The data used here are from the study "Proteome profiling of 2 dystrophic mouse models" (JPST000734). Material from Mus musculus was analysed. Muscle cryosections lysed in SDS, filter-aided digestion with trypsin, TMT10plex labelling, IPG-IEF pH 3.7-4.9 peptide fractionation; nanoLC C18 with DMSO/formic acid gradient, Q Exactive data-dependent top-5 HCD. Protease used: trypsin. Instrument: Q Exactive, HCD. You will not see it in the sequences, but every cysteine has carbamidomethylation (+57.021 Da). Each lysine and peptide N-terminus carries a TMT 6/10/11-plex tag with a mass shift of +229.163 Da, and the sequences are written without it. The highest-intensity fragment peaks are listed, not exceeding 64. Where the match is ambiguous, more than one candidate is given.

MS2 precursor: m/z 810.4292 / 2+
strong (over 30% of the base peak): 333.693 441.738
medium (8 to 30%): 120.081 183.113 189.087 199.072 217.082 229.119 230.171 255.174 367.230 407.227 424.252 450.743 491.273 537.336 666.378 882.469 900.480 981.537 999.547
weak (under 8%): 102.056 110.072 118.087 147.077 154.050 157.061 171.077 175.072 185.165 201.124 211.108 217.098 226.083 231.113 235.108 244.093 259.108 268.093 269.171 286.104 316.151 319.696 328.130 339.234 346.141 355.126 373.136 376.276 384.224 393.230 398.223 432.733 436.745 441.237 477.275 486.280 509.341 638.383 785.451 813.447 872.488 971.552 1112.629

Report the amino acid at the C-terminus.
It is valine (V).

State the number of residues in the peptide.
The peptide is 13 residues long.

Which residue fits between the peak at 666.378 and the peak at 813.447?
That is a gap of 147.069, so it matches phenylalanine (F) (residue mass 147.068).

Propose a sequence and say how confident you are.
HGIEFSVISSSEV
Reliability: near certain

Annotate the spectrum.
y1+ at 118.09, b1+ at 367.23, b2+ at 424.25, b3+ at 537.34, b4+ at 666.38, b5+ at 813.45, b6+ at 900.48, b6++ at 450.74, b7+ at 999.55, b8+ at 1112.63, y2-H2O+ at 229.12, y3-H2O+ at 316.15, b6-H2O+ at 882.47, b6-H2O++ at 441.74, b7-H2O+ at 981.54, b7-H2O++ at 491.27, a1+ at 339.23, a3+ at 509.34, a4+ at 638.38, a5+ at 785.45, a6+ at 872.49, a7+ at 971.55, int. SS-CO at 147.08, int. SS-H2O at 157.06, int. SS at 175.07, int. IS-H2O at 183.11, int. SE-CO at 189.09, int. SE-H2O at 199.07, int. IS at 201.12, int. SE at 217.08, int. FS-H2O at 217.10, int. FS at 235.11, E immonium at 102.06, H immonium at 110.07, F immonium at 120.08, whole tag at 230.17

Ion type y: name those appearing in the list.
y1.

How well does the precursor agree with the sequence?
The theoretical m/z is 810.4275, which gives an error of +2.0 ppm.

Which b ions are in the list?
b1, b2, b3, b4, b5, b6, b7 and b8.